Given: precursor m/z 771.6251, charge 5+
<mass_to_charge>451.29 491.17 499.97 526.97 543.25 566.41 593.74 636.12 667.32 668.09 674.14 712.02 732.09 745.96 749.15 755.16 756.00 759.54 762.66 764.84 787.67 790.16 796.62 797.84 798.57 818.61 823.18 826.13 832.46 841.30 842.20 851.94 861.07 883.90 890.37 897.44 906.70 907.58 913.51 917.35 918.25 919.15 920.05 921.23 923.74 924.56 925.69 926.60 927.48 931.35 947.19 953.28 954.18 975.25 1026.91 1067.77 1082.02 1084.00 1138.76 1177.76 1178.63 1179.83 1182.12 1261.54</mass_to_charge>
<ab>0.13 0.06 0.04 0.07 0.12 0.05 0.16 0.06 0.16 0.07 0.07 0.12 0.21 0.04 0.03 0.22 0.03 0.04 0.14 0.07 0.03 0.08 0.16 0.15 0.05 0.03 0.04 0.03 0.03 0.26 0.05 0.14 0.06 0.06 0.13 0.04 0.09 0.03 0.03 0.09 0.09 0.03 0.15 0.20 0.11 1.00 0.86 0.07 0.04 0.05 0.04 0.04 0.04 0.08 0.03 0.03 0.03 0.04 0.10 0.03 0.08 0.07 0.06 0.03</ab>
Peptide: (tmtpro)-ADRETVAVK(tmtpro)PTENNEEEFTSK(tmtpro)DK(tmtpro)
Confidence: 0.99
Modifications: a TMTpro tag on the N-terminus, a TMTpro tag on K9, a TMTpro tag on K21 and a TMTpro tag on K23
Elemental formula: C142[13C]28H277N35[15N]8O56
Monoisotopic mass: 3853.0852 Da
Intensity explained: 26%
Bonds covered: 10 of 22
Protein match: Eukaryotic translation initiation factor 5B (EIF5B, O60841)
Stretches of unproven order: A1-D2, R3-K9, P10-E12, N13-E15, S20-K21
Peaks accounted for: 451.29: y1 | 491.17: b2 | 543.25: y4 2+ | 566.41: y2 | 667.32: y6 2+ | 732.09: y7 2+ | 755.16: b15 3+ | 790.16: b9 2+ | 796.62: y8 2+ | 841.30: b17 3+ | 890.37: b18 3+ | 975.25: y11 2+ | 1138.76: y14 2+

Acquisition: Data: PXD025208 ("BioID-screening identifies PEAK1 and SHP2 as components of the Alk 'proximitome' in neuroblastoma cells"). The sample was obtained from Homo sapiens. Experimental condition: strain: neuroblastoma cell line expressing inducible ALK-BirA*; material: cells; extract: streptavidin pull-down of biotinylated proteins. For digestion, trypsin was used. How were the spectra acquired? On Orbitrap Fusion Lumos, using CID. Fragment m/z values are accurate only to about 0.5.